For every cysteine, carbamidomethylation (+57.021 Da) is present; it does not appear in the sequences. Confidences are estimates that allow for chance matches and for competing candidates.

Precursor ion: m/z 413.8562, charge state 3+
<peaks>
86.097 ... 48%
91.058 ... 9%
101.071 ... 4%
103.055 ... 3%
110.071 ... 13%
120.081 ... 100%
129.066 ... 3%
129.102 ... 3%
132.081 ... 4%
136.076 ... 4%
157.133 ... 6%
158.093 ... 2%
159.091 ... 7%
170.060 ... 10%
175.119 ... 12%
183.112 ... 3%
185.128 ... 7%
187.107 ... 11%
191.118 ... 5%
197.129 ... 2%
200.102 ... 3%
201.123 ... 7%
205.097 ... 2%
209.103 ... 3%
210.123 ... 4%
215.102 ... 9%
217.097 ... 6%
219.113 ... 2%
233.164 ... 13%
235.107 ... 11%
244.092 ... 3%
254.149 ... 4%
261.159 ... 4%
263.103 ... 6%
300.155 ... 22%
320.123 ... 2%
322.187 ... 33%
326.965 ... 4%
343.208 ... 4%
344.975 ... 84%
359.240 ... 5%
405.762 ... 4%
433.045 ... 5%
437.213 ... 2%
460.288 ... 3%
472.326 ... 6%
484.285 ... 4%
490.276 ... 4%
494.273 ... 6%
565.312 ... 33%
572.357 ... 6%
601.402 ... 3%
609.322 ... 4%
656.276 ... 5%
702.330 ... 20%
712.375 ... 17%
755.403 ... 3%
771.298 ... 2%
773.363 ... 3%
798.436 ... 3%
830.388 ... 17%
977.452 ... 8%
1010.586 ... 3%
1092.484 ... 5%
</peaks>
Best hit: FDFGAHQDFR - 99%
PTMs: none
Elemental formula: C57H74N16O16
Error: -0.1 ppm
Bonds covered: 8 of 9
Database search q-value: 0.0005
From protein: STAS-domain containing protein PA14_20770 (PA14_20770, Q02QI1)
Protein positions: 22-31
Precursor neutral mass: 1238.547 Da
Residues the ladder does not order: H6-Q7
Fragment matches: F immonium at 120.081, y2 at 322.187, y5 at 702.330, y7 at 830.388, H immonium at 110.071, y1 at 175.119, a2 at 235.107, y8 at 977.452, b2 at 263.103, y9 at 1092.484, Q immonium at 101.071, y6 at 773.363, y1-NH3 at 158.093, int(DFG) at 320.123, y3 at 437.213, y3^2 at 219.113

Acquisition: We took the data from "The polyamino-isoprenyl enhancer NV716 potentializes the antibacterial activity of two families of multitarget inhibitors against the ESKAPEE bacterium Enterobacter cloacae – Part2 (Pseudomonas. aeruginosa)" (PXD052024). Taxonomy: Pseudomonas aeruginosa BWHPSA046. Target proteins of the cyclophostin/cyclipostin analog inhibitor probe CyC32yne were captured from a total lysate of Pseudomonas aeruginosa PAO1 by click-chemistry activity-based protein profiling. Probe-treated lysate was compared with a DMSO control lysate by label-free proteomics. Recorded for this sample: strain: PAO1; material: total cell lysate; extract: streptavidin enrichment of desthiobiotin-clicked proteins. The protein sample was treated with trypsin for digestion. Source instrument: Q Exactive Plus. Fragments with a clear isotope pattern were recalculated as singly charged ions.